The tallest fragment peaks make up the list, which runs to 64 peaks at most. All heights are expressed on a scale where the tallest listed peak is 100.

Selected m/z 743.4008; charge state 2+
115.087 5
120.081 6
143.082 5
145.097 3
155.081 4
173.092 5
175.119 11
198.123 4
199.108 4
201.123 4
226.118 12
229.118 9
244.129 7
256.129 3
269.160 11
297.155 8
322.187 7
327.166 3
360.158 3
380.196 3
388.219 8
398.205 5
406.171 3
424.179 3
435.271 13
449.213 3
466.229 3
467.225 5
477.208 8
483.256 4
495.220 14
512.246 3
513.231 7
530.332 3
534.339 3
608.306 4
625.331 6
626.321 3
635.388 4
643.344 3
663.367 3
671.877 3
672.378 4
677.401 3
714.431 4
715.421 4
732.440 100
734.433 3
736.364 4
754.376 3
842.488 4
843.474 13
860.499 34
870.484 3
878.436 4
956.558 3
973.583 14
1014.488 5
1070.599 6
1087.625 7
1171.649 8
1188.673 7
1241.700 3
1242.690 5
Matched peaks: no ion series assigned
Suggested sequence: no peptide assigned
Neutral mass: 1484.787 Da

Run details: The sample analysed here came from Segatella baroniae B14. Recorded for this sample: strain: B14; material: cells; medium: M2-B. enzyme=trypsin. Fragmentation was carried out by HCD, with Q Exactive HF as the instrument.